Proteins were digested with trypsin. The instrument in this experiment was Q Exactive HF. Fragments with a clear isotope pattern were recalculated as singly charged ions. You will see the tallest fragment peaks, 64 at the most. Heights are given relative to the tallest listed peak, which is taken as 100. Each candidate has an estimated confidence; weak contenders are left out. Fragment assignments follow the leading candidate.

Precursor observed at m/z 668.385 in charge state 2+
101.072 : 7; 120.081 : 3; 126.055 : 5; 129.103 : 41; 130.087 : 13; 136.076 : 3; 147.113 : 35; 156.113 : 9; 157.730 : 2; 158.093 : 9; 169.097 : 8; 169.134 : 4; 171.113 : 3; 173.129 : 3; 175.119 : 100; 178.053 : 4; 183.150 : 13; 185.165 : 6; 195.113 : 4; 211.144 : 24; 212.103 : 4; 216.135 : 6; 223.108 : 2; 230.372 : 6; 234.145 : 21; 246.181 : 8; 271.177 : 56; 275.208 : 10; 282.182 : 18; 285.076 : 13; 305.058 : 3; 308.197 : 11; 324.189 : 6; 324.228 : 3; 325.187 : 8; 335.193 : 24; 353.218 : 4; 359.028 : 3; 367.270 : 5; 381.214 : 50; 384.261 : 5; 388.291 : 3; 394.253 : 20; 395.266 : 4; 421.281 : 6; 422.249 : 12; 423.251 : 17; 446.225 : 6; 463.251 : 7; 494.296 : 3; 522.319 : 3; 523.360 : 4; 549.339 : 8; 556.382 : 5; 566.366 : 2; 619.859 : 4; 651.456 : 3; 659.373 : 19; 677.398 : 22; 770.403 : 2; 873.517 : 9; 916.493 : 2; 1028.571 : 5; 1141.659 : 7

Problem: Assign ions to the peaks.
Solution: 101.072 [Imm-Q] | 129.103 [y1-H2O+] | 130.087 [y1-NH3+] | 147.113 [y1+] | 195.113 [b2+] | 216.135 [y2-H2O+] | 234.145 [y2+] | 308.197 [b3+] | 324.228 [internal PLL] | 325.187 [internal QPV] | 335.193 [y3+] | 421.281 [b4+] | 446.225 [y4-NH3+] | 463.251 [y4+] | 549.339 [b5+] | 619.859 [y11++] | 659.373 [y6+] | 677.398 [b6+] | 770.403 [y7-NH3+] | 873.517 [b8+] | 1028.571 [y9+] | 1141.659 [y10+]

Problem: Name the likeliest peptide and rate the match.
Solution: PPLLQQPVQTSK
Match probability: 0.99

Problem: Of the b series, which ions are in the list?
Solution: b2, b3, b4, b5, b6 and b8.

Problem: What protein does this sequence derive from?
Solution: Zinc finger protein 800 (Znf800, Q0VEE6), residues 29 to 40.

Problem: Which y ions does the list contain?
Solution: y1, y2, y3, y4, y6, y9, y10 and y11.

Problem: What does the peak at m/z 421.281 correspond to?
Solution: That peak, m/z 421.281, is b4+: the first 4 residues (PPLL), charge 1+.